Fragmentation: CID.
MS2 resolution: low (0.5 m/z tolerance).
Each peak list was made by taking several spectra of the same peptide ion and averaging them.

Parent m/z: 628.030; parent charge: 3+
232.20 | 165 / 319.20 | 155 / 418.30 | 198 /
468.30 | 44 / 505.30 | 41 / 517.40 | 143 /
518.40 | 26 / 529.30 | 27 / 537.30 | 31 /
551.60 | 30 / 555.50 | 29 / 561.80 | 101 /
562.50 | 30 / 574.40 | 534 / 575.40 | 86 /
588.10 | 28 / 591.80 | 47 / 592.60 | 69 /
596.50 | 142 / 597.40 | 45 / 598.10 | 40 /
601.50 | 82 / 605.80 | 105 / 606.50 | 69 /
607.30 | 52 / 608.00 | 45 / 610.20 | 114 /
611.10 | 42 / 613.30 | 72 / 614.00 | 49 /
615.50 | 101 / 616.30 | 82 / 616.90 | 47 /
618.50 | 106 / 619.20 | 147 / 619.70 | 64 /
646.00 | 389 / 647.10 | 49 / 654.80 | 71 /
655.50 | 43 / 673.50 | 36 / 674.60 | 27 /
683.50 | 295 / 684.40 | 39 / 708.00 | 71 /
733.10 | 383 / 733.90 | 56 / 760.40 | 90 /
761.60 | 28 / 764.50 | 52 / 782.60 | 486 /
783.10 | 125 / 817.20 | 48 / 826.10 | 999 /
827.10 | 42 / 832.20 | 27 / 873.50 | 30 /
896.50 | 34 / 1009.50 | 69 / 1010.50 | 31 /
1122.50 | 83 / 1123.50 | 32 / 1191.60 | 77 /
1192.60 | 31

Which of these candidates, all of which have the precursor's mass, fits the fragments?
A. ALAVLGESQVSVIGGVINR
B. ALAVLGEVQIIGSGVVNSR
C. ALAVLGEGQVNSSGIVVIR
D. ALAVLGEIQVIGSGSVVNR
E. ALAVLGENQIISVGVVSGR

E - ALAVLGENQIISVGVVSGR. Series b and y, matched ions: 6 for A, 5 for B, 4 for C, 5 for D and 15 for E.

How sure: 99%
Peak annotations: 826.10 -> b17 2+ | 574.40 -> y6 | 782.60 -> b16 2+ | 646.00 -> b13-H2O 2+ | 733.10 -> b15 2+ | 683.50 -> b14 2+ | 418.30 -> y4 | 232.20 -> y2 | 319.20 -> y3 | 517.40 -> y5 | 596.50 -> b12-H2O 2+ | 605.80 -> b12 2+ or y12-H2O 2+ | 561.80 -> b11 2+ | 760.40 -> y8 | 575.40 -> y6 isotope | 708.00 -> y14 2+ | 764.50 -> y15 2+ | 468.30 -> b5 | 505.30 -> b10 2+ | 673.50 -> y7 | 896.50 -> b9 | 873.50 -> y9 | 761.60 -> y8 isotope | 518.40 -> y5 isotope